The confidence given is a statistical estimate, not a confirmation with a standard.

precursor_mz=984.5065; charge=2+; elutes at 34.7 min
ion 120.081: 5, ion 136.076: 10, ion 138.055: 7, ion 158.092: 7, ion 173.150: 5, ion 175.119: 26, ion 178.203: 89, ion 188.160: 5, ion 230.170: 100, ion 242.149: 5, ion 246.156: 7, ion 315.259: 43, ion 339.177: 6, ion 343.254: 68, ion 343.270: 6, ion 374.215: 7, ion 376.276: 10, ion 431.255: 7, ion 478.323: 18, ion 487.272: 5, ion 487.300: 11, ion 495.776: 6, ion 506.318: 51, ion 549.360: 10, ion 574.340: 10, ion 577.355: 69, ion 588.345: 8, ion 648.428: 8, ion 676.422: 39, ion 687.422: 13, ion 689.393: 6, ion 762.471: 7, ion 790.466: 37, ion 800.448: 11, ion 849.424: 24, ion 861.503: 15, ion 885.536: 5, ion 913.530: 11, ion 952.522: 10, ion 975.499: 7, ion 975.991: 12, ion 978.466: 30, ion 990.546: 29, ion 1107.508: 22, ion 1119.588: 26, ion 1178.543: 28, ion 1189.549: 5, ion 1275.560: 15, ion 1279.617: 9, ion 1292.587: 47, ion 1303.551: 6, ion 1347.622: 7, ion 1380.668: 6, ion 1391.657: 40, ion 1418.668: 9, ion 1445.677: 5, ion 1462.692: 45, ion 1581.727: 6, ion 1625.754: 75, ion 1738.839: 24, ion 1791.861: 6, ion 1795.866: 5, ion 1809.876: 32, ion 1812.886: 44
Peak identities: y1+ +R (175.119), y2+ +A (246.156), y3+ +Q (374.215), y4+ +L (487.300), y5+ +T (588.345), y6+ +T (689.393), y7+ +C[Carbamidomethyl] (849.424), y8+ +E (978.466), y9+ +E (1107.508), y10+ +A (1178.543), y11+ +N (1292.587), y12+ +V (1391.657), y13+ +A (1462.692), y14+ +Y (1625.754), b1+ +[TMT6plex]-L (343.254), b2+ +Y (506.318), b3+ +A (577.355), b4+ +V (676.422), b5+ +N (790.466), b6+ +A (861.503), b7+ +E (990.546), b8+ +E (1119.588), b9+ +C[Carbamidomethyl] (1279.617), b10+ +T (1380.668), y1-NH3+ (158.092), y11-NH3+ (1275.560), y13-NH3+ (1445.677), a1+ (315.259), a2+ (478.323), a3+ (549.360), a4+ (648.428), a5+ (762.471), p-H2O++ (975.499), p-NH3++ (975.991), internal-LQ (242.149), imm. Y (136.076), intact tag (230.170)
Potential peptides:
1) [TMT6plex]-LYAVNAEEC[Carbamidomethyl]TTLQAR (99%)
Elemental formula: C81[13C]4H139N22[15N]O28S
Share of listed intensity explained: 73%
Cleavages seen: 14 of 14
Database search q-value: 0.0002
Protein: Enoyl-CoA delta isomerase 2 (Eci2, Q9WUR2)
Protein positions: 357-371
Precursor neutral mass: 1966.998 Da
Order not fixed by the main ion series: none

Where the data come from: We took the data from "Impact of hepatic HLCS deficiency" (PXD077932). The sample derives from Mus musculus. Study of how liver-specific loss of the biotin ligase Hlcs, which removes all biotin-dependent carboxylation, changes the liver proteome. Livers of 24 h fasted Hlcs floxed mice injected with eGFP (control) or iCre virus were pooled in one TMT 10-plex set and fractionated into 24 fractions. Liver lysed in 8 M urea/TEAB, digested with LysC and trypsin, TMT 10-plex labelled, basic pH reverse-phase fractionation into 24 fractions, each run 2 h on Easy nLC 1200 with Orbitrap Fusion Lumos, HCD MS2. The sample: run type: fraction series; material: liver; genotype: Hlcs floxed; time: 24 h fasted; tmt mix: eGFP-injected control and iCre-injected Hlcs liver knockout; fraction: 1. Protease: trypsin. Instrument: Orbitrap Fusion Lumos; fragmentation: HCD.